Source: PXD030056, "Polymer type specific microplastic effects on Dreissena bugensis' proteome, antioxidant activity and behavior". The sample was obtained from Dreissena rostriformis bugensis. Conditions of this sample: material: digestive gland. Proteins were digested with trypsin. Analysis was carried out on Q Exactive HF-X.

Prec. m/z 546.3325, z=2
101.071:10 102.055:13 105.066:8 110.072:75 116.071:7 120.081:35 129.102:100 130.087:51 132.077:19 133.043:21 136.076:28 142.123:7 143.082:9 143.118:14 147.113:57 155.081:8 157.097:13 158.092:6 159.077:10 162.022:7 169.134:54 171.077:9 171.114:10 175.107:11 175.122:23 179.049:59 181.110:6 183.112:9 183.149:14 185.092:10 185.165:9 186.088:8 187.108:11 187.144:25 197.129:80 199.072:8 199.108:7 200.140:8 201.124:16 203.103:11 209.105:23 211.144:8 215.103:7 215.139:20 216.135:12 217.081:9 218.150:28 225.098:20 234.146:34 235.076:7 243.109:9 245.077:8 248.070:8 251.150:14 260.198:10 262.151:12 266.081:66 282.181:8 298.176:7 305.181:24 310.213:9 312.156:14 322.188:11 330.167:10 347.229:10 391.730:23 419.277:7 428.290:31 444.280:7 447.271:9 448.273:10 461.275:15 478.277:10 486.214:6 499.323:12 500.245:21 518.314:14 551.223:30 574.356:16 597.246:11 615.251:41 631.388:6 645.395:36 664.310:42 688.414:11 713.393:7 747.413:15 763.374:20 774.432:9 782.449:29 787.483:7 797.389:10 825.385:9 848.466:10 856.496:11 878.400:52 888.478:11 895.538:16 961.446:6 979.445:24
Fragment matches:
147.113: y1
234.146: y2
305.181: y3
461.275: y5
574.356: y6
645.395: y7
782.449: y8
391.730: y8++
895.538: y9
448.273: y9++
197.129: b2
310.213: b3
447.271: b4
518.314: b5
631.388: b6
688.414: b7
787.483: b8
129.102: y1-H2O
130.087: y1-NH3
216.135: y2-H2O
169.134: a2
419.277: a4
322.188: internal IHA
110.072: immonium H
Best match: PVIHAIGVASK 99%
Molecular formula: C50H86N14O13
Calculated monoisotopic mass: 1090.6499 Da
Share of listed intensity explained: 38%
Cleavages seen: 9 of 10
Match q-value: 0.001
Source protein: Cytochrome P450 20A1 (DPMN_065810, A0A9D3YXV1)
Location: 363-373